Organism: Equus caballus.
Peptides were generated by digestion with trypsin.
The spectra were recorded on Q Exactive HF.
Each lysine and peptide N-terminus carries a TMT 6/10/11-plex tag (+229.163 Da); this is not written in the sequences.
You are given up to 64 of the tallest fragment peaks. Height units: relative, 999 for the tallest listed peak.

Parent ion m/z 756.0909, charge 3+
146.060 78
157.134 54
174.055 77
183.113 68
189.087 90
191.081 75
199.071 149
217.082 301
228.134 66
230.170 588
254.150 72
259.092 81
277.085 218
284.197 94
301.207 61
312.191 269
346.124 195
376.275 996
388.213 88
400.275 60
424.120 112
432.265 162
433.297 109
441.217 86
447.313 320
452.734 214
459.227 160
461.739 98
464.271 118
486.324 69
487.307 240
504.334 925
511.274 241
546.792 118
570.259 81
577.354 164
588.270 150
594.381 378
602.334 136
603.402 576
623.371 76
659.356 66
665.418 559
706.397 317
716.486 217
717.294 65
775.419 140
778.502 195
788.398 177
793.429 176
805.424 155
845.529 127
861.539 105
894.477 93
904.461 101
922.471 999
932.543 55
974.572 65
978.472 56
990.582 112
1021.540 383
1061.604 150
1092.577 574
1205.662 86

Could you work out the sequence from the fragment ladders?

Precursor: m/z 756.0909; charge: 3+; neutral mass: 2265.251 Da.

Here is the y series, read from the C-terminus and starting from water plus a proton (19.018):
y1 376.275: +357.257 = K(+229.16)
y2 504.334: +128.059 = Q
y3 603.402: +99.068 = V
y4 716.486: +113.084 = L/I
y5 845.529: +129.043 = E
y6 974.572: +129.043 = E
y7 1061.604: +87.032 = S
Step from the final y ion to the whole peptide (MH+): 1204.65 = a gap that this step does not resolve

Series: b; read from: N-terminus; start: a proton (1.007):
b1 301.207: +300.200 = A with the terminal +229.16
b2 464.271: +163.064 = Y
b3 577.354: +113.083 = L/I
b4 706.397: +129.043 = E
b5 793.429: +87.032 = S
b6 922.471: +129.042 = E
b7 1021.540: +99.069 = V
b8 1092.577: +71.037 = A
b9 1205.662: +113.085 = L/I

Matched to AYLESEVAISEELVQK, 2265.251 Da calc. Note that the steps do not separate L from I.

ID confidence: confident, 99%
Peak annotations:
mz,ion
189.09,ES-CO internal
199.07,ES-H2O internal
217.08,ES internal
228.13,VQ internal
230.17,cleaved tag
259.09,EE internal
284.20,VAI internal
301.21,b1
346.12,ESE internal
376.28,y1
464.27,b2
486.32,y2-H2O
487.31,y2-NH3
504.33,y2
577.35,b3
603.40,y3
623.37,y9^2+
706.40,b4
716.49,y4
775.42,b5-H2O
793.43,b5
845.53,y5
894.48,a6
904.46,b6-H2O
922.47,b6
974.57,y6
1021.54,b7
1061.60,y7
1092.58,b8
1205.66,b9